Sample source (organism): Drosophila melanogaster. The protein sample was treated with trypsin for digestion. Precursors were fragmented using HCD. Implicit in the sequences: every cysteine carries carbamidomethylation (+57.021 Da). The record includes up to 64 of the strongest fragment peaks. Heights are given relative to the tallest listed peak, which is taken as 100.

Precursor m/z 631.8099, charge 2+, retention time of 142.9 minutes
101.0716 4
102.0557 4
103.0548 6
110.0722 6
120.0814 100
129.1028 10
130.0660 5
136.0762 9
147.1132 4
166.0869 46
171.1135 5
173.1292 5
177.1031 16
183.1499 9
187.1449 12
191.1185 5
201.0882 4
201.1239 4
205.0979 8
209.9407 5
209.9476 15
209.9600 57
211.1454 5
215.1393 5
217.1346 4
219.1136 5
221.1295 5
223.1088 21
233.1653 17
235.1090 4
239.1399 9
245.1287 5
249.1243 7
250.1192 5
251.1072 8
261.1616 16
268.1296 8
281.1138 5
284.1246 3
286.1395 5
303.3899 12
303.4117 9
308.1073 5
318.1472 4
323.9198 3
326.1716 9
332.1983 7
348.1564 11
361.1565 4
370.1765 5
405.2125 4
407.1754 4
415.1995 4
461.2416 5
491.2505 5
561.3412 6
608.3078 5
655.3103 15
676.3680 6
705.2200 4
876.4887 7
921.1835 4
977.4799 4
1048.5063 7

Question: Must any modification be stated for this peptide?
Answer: No, there is none to report.

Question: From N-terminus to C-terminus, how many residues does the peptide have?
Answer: Length: 11 residues.

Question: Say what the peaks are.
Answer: 102.0557 imm. E; 120.0814 imm. F; 166.0869 y1; 205.0979 y2-H2O; 223.1088 y2; 233.1653 a2; 261.1616 b2; 268.1296 int(PST-H2O); 286.1395 int(PST); 332.1983 b3; 348.1564 int(FAE); 370.1765 y3; 461.2416 b4; 608.3078 b5; 655.3103 y6

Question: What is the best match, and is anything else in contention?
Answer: LFAEFPSTFGF
Assignment confidence: very high, 99%
Other possibilities: none